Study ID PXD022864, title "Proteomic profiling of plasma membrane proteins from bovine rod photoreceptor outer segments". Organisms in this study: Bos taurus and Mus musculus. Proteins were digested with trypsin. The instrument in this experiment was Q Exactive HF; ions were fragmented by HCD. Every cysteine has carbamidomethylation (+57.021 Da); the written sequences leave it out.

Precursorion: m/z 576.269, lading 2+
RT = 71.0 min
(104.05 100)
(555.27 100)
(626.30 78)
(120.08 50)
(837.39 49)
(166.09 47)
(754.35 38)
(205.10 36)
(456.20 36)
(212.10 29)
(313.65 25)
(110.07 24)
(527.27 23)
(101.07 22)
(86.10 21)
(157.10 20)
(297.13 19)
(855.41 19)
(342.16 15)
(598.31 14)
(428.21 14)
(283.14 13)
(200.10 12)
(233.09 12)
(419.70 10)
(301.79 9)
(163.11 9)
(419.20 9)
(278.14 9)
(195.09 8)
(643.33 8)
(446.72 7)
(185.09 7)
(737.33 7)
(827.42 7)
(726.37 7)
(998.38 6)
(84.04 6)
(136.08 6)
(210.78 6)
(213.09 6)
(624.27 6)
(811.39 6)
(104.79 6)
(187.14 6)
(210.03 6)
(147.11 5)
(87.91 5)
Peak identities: y(1) +F (166.09) | y(2) +M (297.13) | b(2) +HG (195.09) | b(3) +F (342.16) | b(4) +N (456.20) | b(5) +V (555.27) | b(5)++ (278.14) | b(6) +A (626.30) | b(6)++ (313.65) | b(7) +Q (754.35) | b(8) +T (855.41) | b(8)++ (428.21) | b(7)-NH3 (737.33) | b(8)-H2O (837.39) | b(8)-H2O++ (419.20) | b(8)-NH3++ (419.70) | a(5) (527.27) | a(6) (598.31) | a(7) (726.37) | int AQ (200.10) | int TM-CO (205.10) | int TM (233.09) | imm(Q-NH3) (84.04) | imm(Q) (101.07) | imm(M) (104.05) | imm(H) (110.07) | imm(F) (120.08)
Interpretation: HGFNVAQTMF (prob. 99%)
PTMs: none; Monoisotopic mass: 1150.5230 Da; Cleavages seen: 8 of 9; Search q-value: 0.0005; Cleavage: one end was not made by the enzyme; Residues the ladder does not order: H1-G2